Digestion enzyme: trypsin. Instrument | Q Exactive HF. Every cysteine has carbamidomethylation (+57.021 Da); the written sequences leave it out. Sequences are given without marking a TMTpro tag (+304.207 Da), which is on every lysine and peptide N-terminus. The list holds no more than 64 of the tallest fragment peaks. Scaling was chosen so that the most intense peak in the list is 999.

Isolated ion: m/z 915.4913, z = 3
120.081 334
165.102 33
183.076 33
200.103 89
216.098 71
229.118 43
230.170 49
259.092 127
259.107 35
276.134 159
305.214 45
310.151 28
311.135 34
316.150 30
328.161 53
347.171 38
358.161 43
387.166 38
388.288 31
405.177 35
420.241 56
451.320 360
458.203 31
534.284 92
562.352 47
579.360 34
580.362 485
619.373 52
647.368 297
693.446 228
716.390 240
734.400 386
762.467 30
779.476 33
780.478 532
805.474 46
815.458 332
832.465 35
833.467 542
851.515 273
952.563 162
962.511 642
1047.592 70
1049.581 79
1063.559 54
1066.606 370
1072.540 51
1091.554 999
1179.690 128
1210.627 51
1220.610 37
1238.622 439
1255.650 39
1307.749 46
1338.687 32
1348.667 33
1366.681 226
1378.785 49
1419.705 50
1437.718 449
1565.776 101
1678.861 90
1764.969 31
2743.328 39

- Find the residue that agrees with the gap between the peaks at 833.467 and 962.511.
  The distance between the peaks is 129.044, which fits the residue mass of glutamate (E), 129.043.

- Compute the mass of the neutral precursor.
  Computed: 2743.452 Da. Method: (m/z − 1.00728) × 3.

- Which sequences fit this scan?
  DNISVEEFQAQINTASLEK (confidence 99%)

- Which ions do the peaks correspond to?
  imm. F = 120.081; int QA = 200.103; int NT = 216.098; int VE = 229.118; int EE = 259.092; int FQ = 276.134; cleaved tag = 305.214; int SVE = 316.150; int QAQ = 328.161; int FQA = 347.171; int VEE = 358.161; int EFQ-H2O = 387.166; int EFQ = 405.177; b1+ = 420.241; y1+ = 451.320; b2+ = 534.284; y2-H2O+ = 562.352; y2+ = 580.362; a3+ = 619.373; b3+ = 647.368; y3+ = 693.446; b4-H2O+ = 716.390; b4+ = 734.400; y4-H2O+ = 762.467; y4+ = 780.478; a5+ = 805.474; b5-H2O+ = 815.458; b5+ = 833.467; y5+ = 851.515; y6+ = 952.563; b6+ = 962.511; y7-NH3+ = 1049.581; a7+ = 1063.559; y7+ = 1066.606; b7+ = 1091.554; y8+ = 1179.690; a8+ = 1210.627; b8-H2O+ = 1220.610; b8+ = 1238.622; y9+ = 1307.749; a9+ = 1338.687; b9-H2O+ = 1348.667; b9+ = 1366.681; y10+ = 1378.785; b10-H2O+ = 1419.705; b10+ = 1437.718; b11+ = 1565.776; b12+ = 1678.861

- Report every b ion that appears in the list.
  b1, b2, b3, b4, b5, b6, b7, b8, b9, b10, b11 and b12.

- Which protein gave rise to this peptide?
  Phosphatidylinositol-3,4,5-trisphosphate-dependent Rac exchange factor 2 (Prex2, A0ABK0L6V7), residues 1414 to 1432 (not unique: other genes encoding it, 1).

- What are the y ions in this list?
  y1, y2, y3, y4, y5, y6, y7, y8, y9 and y10.